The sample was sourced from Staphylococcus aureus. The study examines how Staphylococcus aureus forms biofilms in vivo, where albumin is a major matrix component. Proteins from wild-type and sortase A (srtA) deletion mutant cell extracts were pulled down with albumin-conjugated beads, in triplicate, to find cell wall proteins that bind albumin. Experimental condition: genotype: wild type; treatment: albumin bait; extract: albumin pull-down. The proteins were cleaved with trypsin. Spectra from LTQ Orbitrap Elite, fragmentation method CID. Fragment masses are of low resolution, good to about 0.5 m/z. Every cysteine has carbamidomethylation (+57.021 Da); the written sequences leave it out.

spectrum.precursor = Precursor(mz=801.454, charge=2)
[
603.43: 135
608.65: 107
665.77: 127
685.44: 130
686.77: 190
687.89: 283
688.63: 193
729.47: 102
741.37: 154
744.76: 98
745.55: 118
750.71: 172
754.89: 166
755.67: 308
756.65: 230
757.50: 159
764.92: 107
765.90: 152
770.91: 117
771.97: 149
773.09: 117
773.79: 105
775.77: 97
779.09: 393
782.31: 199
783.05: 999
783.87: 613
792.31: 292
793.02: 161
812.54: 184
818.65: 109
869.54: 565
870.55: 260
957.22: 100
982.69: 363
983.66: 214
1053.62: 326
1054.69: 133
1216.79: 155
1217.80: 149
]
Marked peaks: y6 (755.67), y7 (812.54), y8 (869.54), y9 (982.69), y10 (1053.62), y11 (1216.79), b6-NH3 (603.43), y8 M+1 (870.55), y9 M+1 (983.66), y10 M+1 (1054.69), y11 M+1 (1217.80)
Peptide call: INSAYALGGPELLRK, probability 0.99
Formula: C72H120N20O21
Calculated monoisotopic mass: 1600.8937 Da
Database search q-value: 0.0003
Protein match: Regulatory protein MsrR (msrR, Q99Q02)
Taxon: Staphylococcus aureus
Order not fixed by the main ion series: I1-A4, P10-K15